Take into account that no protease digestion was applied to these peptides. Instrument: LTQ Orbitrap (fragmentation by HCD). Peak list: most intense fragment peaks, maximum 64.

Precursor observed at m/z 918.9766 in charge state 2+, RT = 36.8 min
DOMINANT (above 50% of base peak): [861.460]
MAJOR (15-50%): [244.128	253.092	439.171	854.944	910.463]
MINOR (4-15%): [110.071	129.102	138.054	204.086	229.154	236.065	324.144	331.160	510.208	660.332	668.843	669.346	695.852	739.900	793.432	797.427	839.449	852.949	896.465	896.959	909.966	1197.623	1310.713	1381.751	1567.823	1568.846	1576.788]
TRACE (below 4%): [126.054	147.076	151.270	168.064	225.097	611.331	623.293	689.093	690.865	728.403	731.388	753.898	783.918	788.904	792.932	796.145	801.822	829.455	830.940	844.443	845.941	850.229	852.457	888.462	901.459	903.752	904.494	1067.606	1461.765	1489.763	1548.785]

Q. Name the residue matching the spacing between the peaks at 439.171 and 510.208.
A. The spacing of 71.037 matches alanine (A), whose residue mass is 71.037.

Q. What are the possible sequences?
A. {"DHWALTQRTARAVSPQ": 0.99}

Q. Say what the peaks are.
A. 110.07 is imm H; 147.08 is y1; 225.10 is a2; 244.13 is y2; 253.09 is b2; 324.14 is internal HW; 331.16 is y3; 439.17 is b3; 510.21 is b4; 623.29 is b5; 660.33 is b11-NH3 2+; 668.84 is b11 2+; 669.35 is b11 2+ iso1; 695.85 is b12-NH3 2+; 728.40 is y7; 753.90 is b13 2+; 788.90 is b14-NH3 2+; 792.93 is y14 2+; 793.43 is y14 2+ iso1; 829.46 is y8; 845.94 is b15 2+; 852.46 is y15-H2O 2+; 852.95 is y15-NH3 2+; 861.46 is y15 2+; 909.97 is parent-H2O 2+; 910.46 is parent-NH3 2+; 1197.62 is y11-NH3; 1310.71 is y12-NH3; 1381.75 is y13-NH3; 1489.76 is b13-NH3; 1567.82 is y14-NH3; 1576.79 is b14-NH3

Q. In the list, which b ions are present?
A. b2, b3, b4, b5, b11, b13 and b15.

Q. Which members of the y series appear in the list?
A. y1, y2, y3, y7, y8, y14 and y15.